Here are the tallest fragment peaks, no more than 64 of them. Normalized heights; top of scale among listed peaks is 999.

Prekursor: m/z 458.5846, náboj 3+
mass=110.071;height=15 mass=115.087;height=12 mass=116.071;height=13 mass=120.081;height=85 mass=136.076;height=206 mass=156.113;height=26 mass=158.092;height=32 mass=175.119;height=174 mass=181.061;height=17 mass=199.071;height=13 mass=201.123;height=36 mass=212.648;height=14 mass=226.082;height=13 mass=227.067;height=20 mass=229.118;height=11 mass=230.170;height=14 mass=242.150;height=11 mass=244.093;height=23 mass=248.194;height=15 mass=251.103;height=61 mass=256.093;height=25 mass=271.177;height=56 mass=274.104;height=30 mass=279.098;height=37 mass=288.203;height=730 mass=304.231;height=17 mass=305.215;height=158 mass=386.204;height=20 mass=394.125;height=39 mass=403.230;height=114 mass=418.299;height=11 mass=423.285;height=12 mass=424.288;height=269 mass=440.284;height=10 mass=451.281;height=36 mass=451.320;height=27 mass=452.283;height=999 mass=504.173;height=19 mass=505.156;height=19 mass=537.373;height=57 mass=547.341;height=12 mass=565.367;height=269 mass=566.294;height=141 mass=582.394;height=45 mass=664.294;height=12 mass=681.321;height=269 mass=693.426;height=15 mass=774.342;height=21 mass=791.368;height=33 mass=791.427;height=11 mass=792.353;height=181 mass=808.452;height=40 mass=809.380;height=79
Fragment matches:
175.119 → y1 +R
288.203 → y2 +I
403.230 → y3 +D
566.294 → y4 +Y
681.321 → y5 +D
809.380 → y6 +Q
452.283 → b1 +[TMTpro]-F
565.367 → b2 +L
693.426 → b3 +Q
808.452 → b4 +D
158.092 → y1-17
271.177 → y2-17
386.204 → y3-17
664.294 → y5-17
791.368 → y6-18
792.353 → y6-17
791.427 → b4-17
424.288 → a1
537.373 → a2
201.123 → internal DI-28
229.118 → internal DI
242.150 → internal LQ
244.093 → internal QD
251.103 → internal DY-28
279.098 → internal DY
394.125 → internal DYD
120.081 → immonium F
136.076 → immonium Y
305.215 → tag ion
Assignment: [TMTpro]-FLQDYDIR
Estimated probability: 99%
Runners-up: n/a
Theoretical neutral mass: 1372.7312 Da
Precursor mass error: +0.6 ppm
Share of listed intensity explained: 90%
Bond coverage: 7 of 7
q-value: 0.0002
From protein: Calmodulin-regulated spectrin-associated protein 2 (Camsap2, D4AEC2)
Residues: 640-647
Species: Rattus norvegicus
Measured neutral mass: 1372.732 Da
Residues the ladder does not order: none

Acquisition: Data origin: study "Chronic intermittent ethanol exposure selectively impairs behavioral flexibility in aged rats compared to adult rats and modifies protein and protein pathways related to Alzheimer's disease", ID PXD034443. Source organism: Rattus norvegicus. Proteolysis was carried out with trypsin. The data come from Q Exactive HF.